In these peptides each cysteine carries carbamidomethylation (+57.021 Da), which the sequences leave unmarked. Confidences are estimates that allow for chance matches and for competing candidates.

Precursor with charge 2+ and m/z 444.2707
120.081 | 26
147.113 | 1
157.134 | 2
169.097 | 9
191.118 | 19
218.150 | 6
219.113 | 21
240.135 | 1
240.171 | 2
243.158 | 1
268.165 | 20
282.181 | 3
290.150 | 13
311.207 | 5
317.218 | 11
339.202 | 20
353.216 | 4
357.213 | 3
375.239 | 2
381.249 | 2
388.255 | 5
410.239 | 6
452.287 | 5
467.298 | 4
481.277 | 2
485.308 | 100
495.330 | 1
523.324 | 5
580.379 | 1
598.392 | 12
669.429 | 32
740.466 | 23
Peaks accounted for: {"y1": 147.11, "y2": 218.15, "y3": 317.22, "y4": 388.26, "y5": 485.31, "y5++": 243.16, "y6": 598.39, "y7": 669.43, "y8": 740.47, "b2": 219.11, "b3": 290.15, "a2": 191.12, "internal-PA": 169.10, "internal-PAV": 268.17, "internal-AIP": 282.18, "internal-PAVA": 339.20, "internal-AAIP": 353.22, "internal-IPAV": 381.25, "F immonium": 120.08}
Candidates:
1. FAAIPAVAK	confident, 99%
Theoretical neutral mass: 886.5276 Da
Explained intensity: 89%
Bonds covered: 8 of 8
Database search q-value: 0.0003
Protein's organism: Chlamydomonas reinhardtii
Stretches of unproven order: none

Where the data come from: The sample was prepared from Chlamydomonas reinhardtii. Recorded for this sample: material: isolated lipid droplets; treatment: nitrogen starvation; genotype: wild type. Protease: trypsin. MS/MS acquired on Q Exactive HF.